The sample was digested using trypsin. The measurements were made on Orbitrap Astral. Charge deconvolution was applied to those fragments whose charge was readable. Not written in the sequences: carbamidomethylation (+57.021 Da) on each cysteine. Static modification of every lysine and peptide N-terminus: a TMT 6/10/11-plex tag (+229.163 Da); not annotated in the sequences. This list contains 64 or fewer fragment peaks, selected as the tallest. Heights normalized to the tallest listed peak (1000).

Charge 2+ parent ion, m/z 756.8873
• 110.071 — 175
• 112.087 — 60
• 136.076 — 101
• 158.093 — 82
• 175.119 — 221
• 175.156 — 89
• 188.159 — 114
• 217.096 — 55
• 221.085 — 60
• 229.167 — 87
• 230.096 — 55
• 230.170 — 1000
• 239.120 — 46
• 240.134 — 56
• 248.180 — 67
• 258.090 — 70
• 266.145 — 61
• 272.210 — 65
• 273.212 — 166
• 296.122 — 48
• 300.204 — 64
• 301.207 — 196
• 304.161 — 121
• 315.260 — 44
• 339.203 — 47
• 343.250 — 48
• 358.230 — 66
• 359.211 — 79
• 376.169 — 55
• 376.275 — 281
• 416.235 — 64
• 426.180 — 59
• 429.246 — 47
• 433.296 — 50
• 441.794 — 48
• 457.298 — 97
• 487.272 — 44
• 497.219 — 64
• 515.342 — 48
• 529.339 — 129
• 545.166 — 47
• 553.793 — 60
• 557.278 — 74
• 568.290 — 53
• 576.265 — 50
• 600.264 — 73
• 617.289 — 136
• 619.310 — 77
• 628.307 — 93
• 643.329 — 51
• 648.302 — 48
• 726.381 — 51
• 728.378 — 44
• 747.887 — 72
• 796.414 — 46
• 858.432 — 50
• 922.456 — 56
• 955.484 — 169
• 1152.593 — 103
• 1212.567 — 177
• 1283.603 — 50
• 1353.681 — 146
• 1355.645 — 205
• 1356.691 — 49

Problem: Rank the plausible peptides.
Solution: APCPAAVPSEER
Est. probability: 99%
Could also be: none found

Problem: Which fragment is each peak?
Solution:
112.09  imm. R-NH3
158.09  y1-NH3
175.12  y1
230.17  whole tag
240.13  internal-PAA
273.21  a1
301.21  b1
304.16  y2
339.20  internal-PAAV
426.18  internal-PCPA
497.22  internal-PCPAA
600.26  y5-NH3
617.29  y5
726.38  b5
747.89  parent-H2O++
858.43  y8
955.48  y9
1212.57  y11

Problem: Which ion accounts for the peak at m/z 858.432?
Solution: What appears at m/z 858.432 is y8, namely the last 8 residues (AAVPSEER), charge 1+.

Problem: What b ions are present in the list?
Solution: b1 and b5.